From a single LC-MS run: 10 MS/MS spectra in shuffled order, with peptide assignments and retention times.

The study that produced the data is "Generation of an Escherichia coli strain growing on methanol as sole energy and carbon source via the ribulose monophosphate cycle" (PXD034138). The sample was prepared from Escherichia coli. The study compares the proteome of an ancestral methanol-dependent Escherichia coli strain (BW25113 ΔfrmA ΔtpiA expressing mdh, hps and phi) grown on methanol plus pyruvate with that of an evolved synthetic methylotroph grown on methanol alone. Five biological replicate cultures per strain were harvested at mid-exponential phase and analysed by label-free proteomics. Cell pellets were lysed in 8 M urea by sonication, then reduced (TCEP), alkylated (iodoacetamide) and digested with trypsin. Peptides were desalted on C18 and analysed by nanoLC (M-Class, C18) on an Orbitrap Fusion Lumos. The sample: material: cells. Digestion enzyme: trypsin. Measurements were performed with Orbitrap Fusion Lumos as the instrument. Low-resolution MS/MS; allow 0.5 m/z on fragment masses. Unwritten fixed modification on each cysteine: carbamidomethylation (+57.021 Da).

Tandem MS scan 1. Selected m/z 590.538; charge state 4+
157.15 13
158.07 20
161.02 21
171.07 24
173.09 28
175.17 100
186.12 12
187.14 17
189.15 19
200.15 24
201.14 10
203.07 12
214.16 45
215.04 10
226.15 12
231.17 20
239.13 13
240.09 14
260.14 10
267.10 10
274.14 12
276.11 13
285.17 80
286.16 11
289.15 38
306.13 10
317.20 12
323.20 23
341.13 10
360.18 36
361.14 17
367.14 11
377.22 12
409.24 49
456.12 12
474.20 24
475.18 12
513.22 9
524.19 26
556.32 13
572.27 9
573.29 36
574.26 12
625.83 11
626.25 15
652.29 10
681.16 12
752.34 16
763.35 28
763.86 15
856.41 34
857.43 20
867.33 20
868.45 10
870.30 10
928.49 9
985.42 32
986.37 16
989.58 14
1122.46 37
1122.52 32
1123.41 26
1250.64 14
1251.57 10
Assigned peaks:
* 175.17 = y1
* 409.24 = y3
* 524.19 = y4
* 652.29 = y5
* 856.41 = y7
* 985.42 = y8
* 1122.46 = y9
* 1250.64 = y10
* 625.83 = y10²⁺
* 763.35 = y12²⁺
* 870.30 = y14²⁺
* 173.09 = b2
* 260.14 = b3
* 752.34 = b14²⁺
* 158.07 = y1-NH3
* 857.43 = y7 isotope
* 986.37 = y8 isotope
* 1251.57 = y10 isotope
Possible identities: {"ATSTSGDTLFQKHEGFKDAYR": "99%"}
Recorded at 61.4 min

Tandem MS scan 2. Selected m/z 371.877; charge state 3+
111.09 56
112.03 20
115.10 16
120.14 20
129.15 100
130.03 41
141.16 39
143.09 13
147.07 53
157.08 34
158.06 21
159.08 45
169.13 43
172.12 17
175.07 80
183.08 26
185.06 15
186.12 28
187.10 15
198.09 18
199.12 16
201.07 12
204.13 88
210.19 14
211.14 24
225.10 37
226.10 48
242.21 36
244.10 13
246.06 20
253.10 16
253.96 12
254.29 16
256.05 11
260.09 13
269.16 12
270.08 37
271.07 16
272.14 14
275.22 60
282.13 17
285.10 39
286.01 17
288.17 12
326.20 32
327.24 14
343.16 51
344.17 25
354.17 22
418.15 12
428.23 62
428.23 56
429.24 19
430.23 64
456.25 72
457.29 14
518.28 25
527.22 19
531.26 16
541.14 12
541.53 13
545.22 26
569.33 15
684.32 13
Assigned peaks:
* 175.07 = y1
* 246.06 = y2
* 343.16 = y3
* 172.12 = y3²⁺
* 430.23 = y4
* 545.22 = y5
* 270.08 = b2
* 456.25 = b3
* 569.33 = b4
* 285.10 = b4²⁺
* 684.32 = b5
* 157.08 = y1-H2O
* 253.10 = b2-NH3
* 129.15 = a1
* 242.21 = a2
* 428.23 = a3
* 159.08 = immonium W
* 457.29 = b3 isotope
Possible identities: {"RLWIDSPAR": "99%"}
Recorded at 66.2 min

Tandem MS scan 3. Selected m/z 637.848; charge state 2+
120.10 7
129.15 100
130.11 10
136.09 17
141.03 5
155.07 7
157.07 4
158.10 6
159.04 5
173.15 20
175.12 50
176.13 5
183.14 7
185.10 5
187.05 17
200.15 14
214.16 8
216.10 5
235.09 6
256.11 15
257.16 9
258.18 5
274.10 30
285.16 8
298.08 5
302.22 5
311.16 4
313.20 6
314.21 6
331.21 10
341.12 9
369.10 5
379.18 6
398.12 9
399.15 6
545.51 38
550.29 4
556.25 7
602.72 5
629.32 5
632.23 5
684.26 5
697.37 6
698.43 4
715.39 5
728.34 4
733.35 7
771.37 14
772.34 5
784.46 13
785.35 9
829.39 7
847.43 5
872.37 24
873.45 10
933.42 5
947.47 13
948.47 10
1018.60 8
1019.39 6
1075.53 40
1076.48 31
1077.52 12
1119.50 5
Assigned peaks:
* 175.12 = y1
* 274.10 = y2
* 550.29 = y4
* 784.46 = y6
* 947.47 = y7
* 1018.60 = y8
* 1075.53 = y9
* 200.15 = b2
* 157.07 = y1-H2O
* 158.10 = y1-NH3
* 256.11 = y2-H2O
* 183.14 = b2-NH3
* 311.16 = b4-NH3
* 120.10 = immonium F
* 136.09 = immonium Y
* 1076.48 = y9 isotope
Possible identities: {"AKGAYSFYIVR": "99%"}
Recorded at 82.5 min

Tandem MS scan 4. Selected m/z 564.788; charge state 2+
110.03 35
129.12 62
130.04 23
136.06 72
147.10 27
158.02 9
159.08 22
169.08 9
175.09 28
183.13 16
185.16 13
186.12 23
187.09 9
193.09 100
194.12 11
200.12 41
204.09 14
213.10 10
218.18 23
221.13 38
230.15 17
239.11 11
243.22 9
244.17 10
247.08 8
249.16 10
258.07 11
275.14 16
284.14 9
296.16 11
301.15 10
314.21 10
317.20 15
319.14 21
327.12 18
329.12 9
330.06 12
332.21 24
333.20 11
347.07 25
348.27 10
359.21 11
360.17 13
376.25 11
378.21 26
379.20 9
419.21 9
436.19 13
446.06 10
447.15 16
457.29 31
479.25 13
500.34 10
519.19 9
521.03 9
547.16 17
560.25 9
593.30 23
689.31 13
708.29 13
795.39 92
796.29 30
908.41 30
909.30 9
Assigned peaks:
* 147.10 = y1
* 275.14 = y2
* 332.21 = y3
* 479.25 = y4
* 593.30 = y5
* 708.29 = y6
* 795.39 = y7
* 908.41 = y8
* 221.13 = b2
* 129.12 = y1-H2O
* 314.21 = y3-H2O
* 193.09 = a2
* 136.06 = immonium Y
* 796.29 = y7 isotope
* 909.30 = y8 isotope
Possible identities: {"GYISDNFGKK": "99%"}
Recorded at 45.1 min

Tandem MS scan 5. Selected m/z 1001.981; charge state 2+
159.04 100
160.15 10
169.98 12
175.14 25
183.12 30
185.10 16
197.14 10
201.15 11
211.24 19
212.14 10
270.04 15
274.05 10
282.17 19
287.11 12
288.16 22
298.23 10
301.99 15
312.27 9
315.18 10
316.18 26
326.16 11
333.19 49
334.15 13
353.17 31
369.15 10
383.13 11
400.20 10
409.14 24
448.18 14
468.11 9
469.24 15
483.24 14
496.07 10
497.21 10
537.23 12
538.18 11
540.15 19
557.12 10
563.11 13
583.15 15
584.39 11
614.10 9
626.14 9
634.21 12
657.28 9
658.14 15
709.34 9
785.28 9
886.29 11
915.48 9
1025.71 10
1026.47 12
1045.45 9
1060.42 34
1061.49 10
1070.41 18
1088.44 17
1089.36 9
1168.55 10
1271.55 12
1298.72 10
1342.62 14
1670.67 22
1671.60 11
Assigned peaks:
* 333.19 = y2
* 448.18 = y3
* 563.11 = y4
* 634.21 = y5
* 915.48 = y8
* 557.12 = b5
* 785.28 = b7
* 886.29 = b8
* 1088.44 = b10
* 1298.72 = b12
* 1670.67 = b16
* 315.18 = y2-H2O
* 211.24 = b2-H2O
* 326.16 = b3-H2O
* 383.13 = b4-H2O
* 540.15 = b5-NH3
* 1070.41 = b10-H2O
* 1168.55 = b11-NH3
* 201.15 = a2
* 658.14 = a6
* 1060.42 = a10
* 316.18 = a3 or y2-NH3
* 159.04 = immonium W
* 1089.36 = b10 isotope
* 1671.60 = b16 isotope
Possible identities: {"MPDGREVTTTPLAADDWK": "99%"}
Recorded at 90.3 min

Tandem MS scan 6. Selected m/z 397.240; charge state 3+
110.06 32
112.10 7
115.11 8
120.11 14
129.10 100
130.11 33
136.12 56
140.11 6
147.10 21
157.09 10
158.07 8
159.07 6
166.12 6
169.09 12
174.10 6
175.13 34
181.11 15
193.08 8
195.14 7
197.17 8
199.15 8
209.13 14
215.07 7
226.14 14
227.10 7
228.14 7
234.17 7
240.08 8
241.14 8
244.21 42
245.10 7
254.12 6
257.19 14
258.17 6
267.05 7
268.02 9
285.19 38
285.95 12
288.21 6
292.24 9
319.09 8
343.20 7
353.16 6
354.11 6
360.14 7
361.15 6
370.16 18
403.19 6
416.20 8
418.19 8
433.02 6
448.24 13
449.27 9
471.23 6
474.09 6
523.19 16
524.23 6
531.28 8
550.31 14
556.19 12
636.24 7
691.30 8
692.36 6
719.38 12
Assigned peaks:
* 147.10 = y1
* 244.21 = y2
* 343.20 = y3
* 285.19 = b2
* 556.19 = b5
* 719.38 = b6
* 226.14 = y2-H2O
* 257.19 = a2
* 370.16 = a3
* 129.10 = a1 or y1-H2O
* 136.12 = immonium Y
Possible identities: {"RQLTGYKVPK": "99%"}
Recorded at 28.7 min

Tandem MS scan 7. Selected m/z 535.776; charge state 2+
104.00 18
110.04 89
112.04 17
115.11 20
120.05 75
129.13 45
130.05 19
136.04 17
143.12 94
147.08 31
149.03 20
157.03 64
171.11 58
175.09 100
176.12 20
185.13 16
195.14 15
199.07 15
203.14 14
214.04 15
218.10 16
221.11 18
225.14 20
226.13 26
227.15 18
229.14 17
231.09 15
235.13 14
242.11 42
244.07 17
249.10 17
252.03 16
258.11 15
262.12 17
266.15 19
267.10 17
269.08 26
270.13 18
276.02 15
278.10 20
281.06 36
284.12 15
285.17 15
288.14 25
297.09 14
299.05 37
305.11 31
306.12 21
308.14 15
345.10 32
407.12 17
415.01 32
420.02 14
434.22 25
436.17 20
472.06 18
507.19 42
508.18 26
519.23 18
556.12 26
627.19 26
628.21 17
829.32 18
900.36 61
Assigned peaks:
* 175.09 = y1
* 556.12 = y4
* 627.19 = y5
* 829.32 = y7
* 415.01 = y7²⁺
* 900.36 = y8
* 171.11 = b2
* 242.11 = b3
* 157.03 = y1-H2O
* 143.12 = a2
* 214.04 = a3
* 305.11 = y2-NH3 or y5-H2O²⁺
* 104.00 = immonium M
* 120.05 = immonium F
Possible identities: {"AVAAMASFFR": "98%"}
Recorded at 111.5 min

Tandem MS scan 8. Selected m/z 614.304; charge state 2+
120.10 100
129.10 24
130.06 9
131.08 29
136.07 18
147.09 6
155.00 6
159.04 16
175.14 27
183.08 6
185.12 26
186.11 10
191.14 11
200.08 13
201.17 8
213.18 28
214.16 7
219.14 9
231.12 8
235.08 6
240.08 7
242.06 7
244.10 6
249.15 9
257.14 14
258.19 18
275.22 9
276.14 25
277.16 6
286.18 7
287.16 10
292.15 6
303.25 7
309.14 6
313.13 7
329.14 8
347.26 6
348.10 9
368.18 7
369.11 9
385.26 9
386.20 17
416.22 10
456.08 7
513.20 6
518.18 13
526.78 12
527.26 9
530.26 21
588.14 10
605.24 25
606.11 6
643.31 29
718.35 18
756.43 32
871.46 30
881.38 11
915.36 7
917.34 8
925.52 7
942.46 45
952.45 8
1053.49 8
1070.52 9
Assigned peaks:
* 147.09 = y1
* 275.22 = y2
* 518.18 = y4
* 303.25 = y5²⁺
* 718.35 = y6
* 881.38 = y7
* 952.45 = y8
* 276.14 = b3
* 347.26 = b4
* 257.14 = y2-H2O
* 385.26 = y3-H2O
* 386.20 = y3-NH3
* 329.14 = b4-H2O
* 1053.49 = a10
* 129.10 = b2 or y1-H2O
* 258.19 = b3-H2O or y2-NH3
* 120.10 = immonium F
* 136.07 = immonium Y
Possible identities: {"GAFAYISDQQK": "99%"}
Recorded at 66.8 min

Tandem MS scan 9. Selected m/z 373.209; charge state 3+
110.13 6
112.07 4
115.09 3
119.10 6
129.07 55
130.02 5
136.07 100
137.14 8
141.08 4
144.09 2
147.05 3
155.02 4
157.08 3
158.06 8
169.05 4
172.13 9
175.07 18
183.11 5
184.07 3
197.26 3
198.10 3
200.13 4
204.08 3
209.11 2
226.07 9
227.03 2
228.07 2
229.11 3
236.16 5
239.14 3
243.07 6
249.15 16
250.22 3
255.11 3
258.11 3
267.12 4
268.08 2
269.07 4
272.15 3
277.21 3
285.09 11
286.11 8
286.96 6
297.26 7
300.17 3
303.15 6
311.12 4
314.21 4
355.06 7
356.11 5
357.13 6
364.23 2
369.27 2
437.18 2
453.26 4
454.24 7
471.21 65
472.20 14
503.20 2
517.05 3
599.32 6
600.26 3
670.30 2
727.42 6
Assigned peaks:
* 175.07 = y1
* 303.15 = y3
* 471.21 = y5
* 599.32 = y6
* 300.17 = y6²⁺
* 670.30 = y7
* 727.42 = y8
* 277.21 = b2
* 157.08 = y1-H2O
* 158.06 = y1-NH3
* 285.09 = y3-H2O
* 249.15 = a2
* 136.07 = immonium Y
* 600.26 = y6 isotope
Possible identities: {"YLNGAKPAGAR": "99%"}
Recorded at 19.4 min

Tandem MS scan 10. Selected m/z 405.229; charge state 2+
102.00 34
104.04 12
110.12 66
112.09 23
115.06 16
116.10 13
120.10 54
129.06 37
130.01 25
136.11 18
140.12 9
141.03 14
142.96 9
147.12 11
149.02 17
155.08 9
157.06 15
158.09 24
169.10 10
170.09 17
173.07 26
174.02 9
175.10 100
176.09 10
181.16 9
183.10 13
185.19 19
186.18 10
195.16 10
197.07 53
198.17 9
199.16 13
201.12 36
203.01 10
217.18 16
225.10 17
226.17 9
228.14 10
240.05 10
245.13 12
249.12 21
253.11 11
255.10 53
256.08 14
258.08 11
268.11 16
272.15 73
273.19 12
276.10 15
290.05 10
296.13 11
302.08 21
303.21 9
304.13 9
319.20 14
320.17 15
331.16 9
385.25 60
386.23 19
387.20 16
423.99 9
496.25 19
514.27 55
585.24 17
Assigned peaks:
* 175.10 = y1
* 272.15 = y2
* 385.25 = y3
* 514.27 = y4
* 585.24 = y5
* 112.09 = b1
* 225.10 = b2
* 296.13 = b3
* 157.06 = y1-H2O
* 158.09 = y1-NH3
* 496.25 = y4-H2O
* 197.07 = a2
* 268.11 = a3
* 386.23 = y3 isotope
Possible identities: {"[Gln->pyro-Glu]-QLAELPR": "99%"}
Recorded at 88.1 min